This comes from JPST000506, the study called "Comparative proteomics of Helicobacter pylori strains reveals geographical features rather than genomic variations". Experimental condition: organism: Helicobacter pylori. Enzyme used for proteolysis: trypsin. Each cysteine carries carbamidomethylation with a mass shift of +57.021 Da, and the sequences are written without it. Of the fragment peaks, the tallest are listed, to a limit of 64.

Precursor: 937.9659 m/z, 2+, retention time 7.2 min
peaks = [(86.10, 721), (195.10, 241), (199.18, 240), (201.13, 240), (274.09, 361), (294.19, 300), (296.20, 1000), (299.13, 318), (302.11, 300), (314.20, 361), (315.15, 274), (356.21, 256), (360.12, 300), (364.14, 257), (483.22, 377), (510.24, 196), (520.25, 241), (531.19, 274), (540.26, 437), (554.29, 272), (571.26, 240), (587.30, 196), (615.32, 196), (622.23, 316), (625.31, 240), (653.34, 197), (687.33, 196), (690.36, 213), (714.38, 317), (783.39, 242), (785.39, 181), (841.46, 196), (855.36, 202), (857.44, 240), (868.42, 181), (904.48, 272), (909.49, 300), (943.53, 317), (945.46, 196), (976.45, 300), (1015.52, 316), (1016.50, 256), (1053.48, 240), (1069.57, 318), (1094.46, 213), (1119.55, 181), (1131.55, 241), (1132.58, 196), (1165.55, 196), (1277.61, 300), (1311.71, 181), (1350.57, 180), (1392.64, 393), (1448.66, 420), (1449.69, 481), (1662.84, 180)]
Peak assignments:
  540.26 y4
  653.34 y5 +L
  857.44 y7 +GF
  1015.52 y9 +GT
  1277.61 y11 +FD
  1448.66 y13 +GN
  201.13 b2 +IS
  314.20 b3 +L
  783.39 y6-NH3
  687.33 y12-H2O++
  296.20 b3-H2O
Shortlist: {"ISLIGNFDGTGFLTEYK": "almost certain, 99%"}
Calculated monoisotopic mass: 1873.9462 Da
Matched intensity: 25%
Bonds covered: 8 of 16
Organism: Helicobacter pylori
Measured neutral mass: 1873.917 Da
Order taken from the database: I1-S2, G5-N6, F7-D8, G9-T10, G11-F12, T14-K17